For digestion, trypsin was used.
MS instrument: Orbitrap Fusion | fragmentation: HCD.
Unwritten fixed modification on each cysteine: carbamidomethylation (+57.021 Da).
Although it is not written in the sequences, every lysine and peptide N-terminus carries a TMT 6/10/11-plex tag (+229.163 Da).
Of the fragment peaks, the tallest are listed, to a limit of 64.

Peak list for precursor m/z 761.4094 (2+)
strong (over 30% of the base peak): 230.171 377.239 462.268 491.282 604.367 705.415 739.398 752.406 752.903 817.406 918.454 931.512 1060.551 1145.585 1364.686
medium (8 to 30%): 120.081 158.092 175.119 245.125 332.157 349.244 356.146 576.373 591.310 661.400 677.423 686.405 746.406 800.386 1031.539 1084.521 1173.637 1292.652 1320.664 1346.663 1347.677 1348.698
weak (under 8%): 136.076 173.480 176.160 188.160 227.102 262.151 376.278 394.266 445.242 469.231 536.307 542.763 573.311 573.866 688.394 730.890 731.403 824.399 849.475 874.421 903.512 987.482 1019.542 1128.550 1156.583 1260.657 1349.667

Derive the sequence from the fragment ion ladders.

The 2+ precursor at m/z 761.4094 corresponds to a neutral mass of 1520.804 Da.

y series (read from the C-terminus; start 19.018, water plus a proton):
y1 175.119: +156.101 = R
y2 262.151: +87.032 = S
y4 462.268: +200.117 = possibly L/I + S, or T + V (order not shown)
y5 591.310: +129.042 = E
y7 817.406: +226.096 = possibly E + P (order not shown)
y8 918.454: +101.048 = T
y9 1031.539: +113.085 = L/I
y10 1145.585: +114.046 = N
From the end of the y ladder to the whole peptide (MH+): 376.23 = F with the terminal +229.16

b series (read from the N-terminus; start 1.007, a proton):
b1 377.239: +376.232 = F with the terminal +229.16
b2 491.282: +114.043 = N
b3 604.367: +113.085 = L/I
b4 705.415: +101.048 = T
b6 931.512: +226.097 = possibly E + P (order not shown)
b7 1060.551: +129.039 = E
b8 1173.637: +113.086 = L/I
Delta mass, final b ion to full peptide (MH+ minus water): 330.16 = a gap (residues unknown)

The complement of y 262.151 lies 87.03 from b 1173.637: S

The steps fix FNLT[226.097]ELSSR, where a mass stands for residues that they leave open. L = Leu or Ile.

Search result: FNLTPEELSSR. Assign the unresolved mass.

226.097 Da is PE, whose residues add up to 226.095.
Whole peptide: calculated 1520.804 Da, measured 1520.804.

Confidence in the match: 99%
Interpreted peaks:
- 175.12: y1
- 262.15: y2
- 462.27: y4
- 591.31: y5
- 817.41: y7
- 918.45: y8
- 1031.54: y9
- 1145.59: y10
- 377.24: b1
- 491.28: b2
- 604.37: b3
- 705.42: b4
- 931.51: b6
- 1060.55: b7
- 1173.64: b8
- 158.09: y1-NH3
- 245.13: y2-NH3
- 332.16: y3-NH3
- 445.24: y4-NH3
- 800.39: y7-NH3
- 1128.55: y10-NH3
- 688.39: b4-NH3
- 349.24: a1
- 576.37: a3
- 677.42: a4
- 903.51: a6
- 752.41: precursor-H2O++
- 752.90: precursor-NH3++
- 227.10: int PE
- 356.15: int PEE
- 469.23: int PEEL
- 120.08: Imm-F
- 230.17: cleaved tag